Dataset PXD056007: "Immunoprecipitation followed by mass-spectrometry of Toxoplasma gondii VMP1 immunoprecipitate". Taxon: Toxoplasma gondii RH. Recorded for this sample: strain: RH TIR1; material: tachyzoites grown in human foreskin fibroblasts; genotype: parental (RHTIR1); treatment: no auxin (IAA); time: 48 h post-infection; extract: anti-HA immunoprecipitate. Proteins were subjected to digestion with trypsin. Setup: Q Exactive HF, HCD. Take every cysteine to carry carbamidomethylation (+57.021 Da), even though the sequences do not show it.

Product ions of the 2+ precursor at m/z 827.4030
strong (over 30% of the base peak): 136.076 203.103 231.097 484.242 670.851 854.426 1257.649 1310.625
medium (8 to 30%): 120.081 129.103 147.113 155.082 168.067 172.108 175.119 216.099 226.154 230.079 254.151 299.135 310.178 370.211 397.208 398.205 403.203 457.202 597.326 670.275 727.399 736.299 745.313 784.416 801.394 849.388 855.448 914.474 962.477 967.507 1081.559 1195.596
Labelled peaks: y1-H2O = 129.103, immonium Y = 136.076, y1 = 147.113, a2 = 203.103, internal DN = 230.079, b2 = 231.097, y2 = 310.178, y3 = 397.208, internal IDNN = 457.202, y4 = 484.242, y5 = 597.326, b6-NH3 = 670.275, y7 = 854.426, y8 = 967.507, y9 = 1081.559, y10 = 1195.596, y11 = 1310.625
Candidates, best first:
* TEIDNNIEQISSYK (confidence 99%)
Molecular formula: C70H112N18O28
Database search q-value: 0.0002
Source protein: Keratin, type I cytoskeletal 10 (KRT10, P13645)
Species: Homo sapiens
Peptide ends: one end was not made by the enzyme